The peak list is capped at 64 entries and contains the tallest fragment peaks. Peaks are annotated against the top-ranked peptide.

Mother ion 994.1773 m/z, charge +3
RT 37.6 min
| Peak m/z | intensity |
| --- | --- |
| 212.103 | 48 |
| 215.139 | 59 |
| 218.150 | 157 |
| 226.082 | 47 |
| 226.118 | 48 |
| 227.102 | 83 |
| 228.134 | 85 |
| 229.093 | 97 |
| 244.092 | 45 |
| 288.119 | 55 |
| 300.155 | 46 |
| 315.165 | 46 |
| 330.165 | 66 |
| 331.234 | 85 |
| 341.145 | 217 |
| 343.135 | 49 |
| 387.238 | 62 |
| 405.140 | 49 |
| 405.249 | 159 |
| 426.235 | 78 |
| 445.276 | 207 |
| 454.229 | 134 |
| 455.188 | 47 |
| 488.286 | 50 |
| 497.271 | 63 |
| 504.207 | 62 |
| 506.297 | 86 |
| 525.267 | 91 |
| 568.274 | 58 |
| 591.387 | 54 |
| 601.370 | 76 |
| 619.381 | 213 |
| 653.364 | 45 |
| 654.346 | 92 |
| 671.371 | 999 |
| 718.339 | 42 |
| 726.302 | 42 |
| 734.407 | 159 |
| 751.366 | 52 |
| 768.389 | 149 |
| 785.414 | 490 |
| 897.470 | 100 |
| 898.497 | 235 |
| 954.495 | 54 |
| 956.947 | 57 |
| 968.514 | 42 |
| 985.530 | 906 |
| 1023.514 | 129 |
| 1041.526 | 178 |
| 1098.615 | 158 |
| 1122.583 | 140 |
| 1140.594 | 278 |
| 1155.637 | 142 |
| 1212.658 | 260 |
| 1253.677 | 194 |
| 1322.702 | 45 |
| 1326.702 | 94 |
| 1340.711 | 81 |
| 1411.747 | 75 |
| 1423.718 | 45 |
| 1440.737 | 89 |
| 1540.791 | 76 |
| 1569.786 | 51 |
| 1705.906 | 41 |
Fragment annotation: y2 = 218.150; y3 = 331.234; y4 = 445.276; y6 = 671.371; y7 = 785.414; y8 = 898.497; y9 = 985.530; y10 = 1098.615; y11 = 1155.637; y12 = 1212.658; y13 = 1326.702; y14 = 1440.737; y15 = 1569.786; b3 = 405.249; b4 = 506.297; b5 = 619.381; b6 = 734.407; b7 = 897.470; b8 = 954.495; b9 = 1041.526; b10 = 1140.594; b11 = 1253.677; b12 = 1340.711; b13 = 1411.747; b14 = 1540.791; y6-H2O = 653.364; y6-NH3 = 654.346; y7-NH3 = 768.389; y14-NH3 = 1423.718; b3-H2O = 387.238; b4-H2O = 488.286; b5-H2O = 601.370; b9-H2O = 1023.514; b10-H2O = 1122.583; b12-H2O = 1322.702; a5 = 591.387; NP internal = 212.103; IT internal = 215.139; EN-H2O internal = 226.082; PE internal = 227.102; LN internal = 228.134; NN internal = 229.093; EN internal = 244.092; SAE internal = 288.119; SLN internal = 315.165; TID internal = 330.165; NPE internal = 341.145; NNGG internal = 343.135; LNPE internal = 454.229; NPEN internal = 455.188; PENLA internal = 525.267
Suggested sequence: KYITIDYGSVLSAENNGGISLNPENLAK
Estimated confidence: 99%
Mods: none; Elemental formula: C131H210N34O45; Theoretical neutral mass: 2979.5189 Da; Mass error: -3.0 ppm; Share of listed intensity explained: 92%; From protein: Copper amine oxidase-like domain-containing protein (Cthe_1912, A3DGQ2); Residues: 150-177; Taxon: Acetivibrio thermocellus; Order not shown by the fragments: K1-I3, P23-E24, A27-K28

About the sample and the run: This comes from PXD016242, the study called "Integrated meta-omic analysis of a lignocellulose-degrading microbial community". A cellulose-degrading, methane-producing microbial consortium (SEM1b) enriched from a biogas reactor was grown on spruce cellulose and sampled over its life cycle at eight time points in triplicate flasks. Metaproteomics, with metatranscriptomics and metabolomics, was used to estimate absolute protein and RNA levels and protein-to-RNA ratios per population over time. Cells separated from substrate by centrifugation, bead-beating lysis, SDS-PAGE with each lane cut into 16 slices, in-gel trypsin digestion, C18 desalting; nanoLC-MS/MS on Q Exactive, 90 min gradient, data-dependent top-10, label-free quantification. Conditions of this sample: organism: SEM1b microbial consortium (Ruminiclostridium thermocellum, Coprothermobacter proteolyticus, Methanothermobacter thermautotrophicus and others); material: cells from culture; medium: spruce cellulose medium; time: 18 h. The peptides come from proteins digested with trypsin. Acquisition: HCD on Q Exactive.